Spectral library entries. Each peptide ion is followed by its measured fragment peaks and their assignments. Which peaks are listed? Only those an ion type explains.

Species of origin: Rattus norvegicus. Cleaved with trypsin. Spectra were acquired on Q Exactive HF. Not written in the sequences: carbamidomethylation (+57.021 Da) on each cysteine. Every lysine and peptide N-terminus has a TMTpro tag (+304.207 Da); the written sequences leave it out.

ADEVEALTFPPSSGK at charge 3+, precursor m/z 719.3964
120.0806 210 F immonium
185.0918 24 internal PS
305.2142 50 tag ion
376.2514 25 b_1
451.3196 62 y_1
491.2783 58 b_2
508.3411 74 y_2
595.3732 87 y_3
620.3209 294 b_3
682.4053 144 y_4
779.4576 416 y_5
820.4374 23 a_5
848.4314 521 b_5
858.4997 35 y_6-H2O
876.5102 999 y_6
919.4688 406 b_6
1023.5822 37 y_7
1032.5530 102 b_7
1115.5902 245 b_8-H2O
1133.6003 79 b_8
Confidence: secure, 99%

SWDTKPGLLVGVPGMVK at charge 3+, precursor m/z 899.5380
155.0814 31 internal PG
286.1219 34 internal PGM
305.2142 67 tag ion
385.1902 19 internal VPGM
392.2460 43 b_1
451.3196 221 y_1
534.3569 21 internal TK
537.3398 22 internal PGLLVG
550.3882 92 y_2
578.3257 20 b_2
681.4291 49 y_3
693.3527 139 b_3
738.4512 81 y_4
794.4006 39 b_4
835.5029 999 y_5
934.5722 43 y_6
991.5929 144 y_7
1090.6619 66 y_8
1198.7085 69 a_5
1203.7458 30 y_9
1208.6918 19 b_5-H2O
1226.7025 338 b_5
1380.7773 105 b_7
1465.8660 166 a_8
1470.9034 69 y_12
1493.8608 399 b_8
1578.9500 87 a_9
1606.9443 387 b_9
1678.0173 38 a_10
1706.0123 237 b_10
1763.0337 520 b_11
1834.1075 96 a_12
1862.1025 258 b_12
2004.2529 24 y_14
Confidence: secure, 99%

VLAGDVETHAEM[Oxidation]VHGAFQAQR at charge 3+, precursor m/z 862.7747
110.0712 772 H immonium
175.1188 295 y_1
305.2142 320 tag ion
404.2832 230 b_1
517.3667 182 b_2
649.3564 276 b_10²⁺
760.4519 638 b_5
777.3989 827 y_7
859.5213 213 b_6
914.4581 999 y_8
988.5640 419 b_7
1013.5289 396 y_9
1089.6104 476 b_8
1225.6049 313 y_11-CH4SO
1226.6694 210 b_9
1289.6017 165 y_11
1296.6436 389 y_12-CH4SO
1426.7488 560 b_11
1433.6993 335 y_13-CH4SO
1509.7859 345 b_12-CH4SO
1534.7555 199 y_14-CH4SO
1573.7826 206 b_12
Confidence: secure, 99%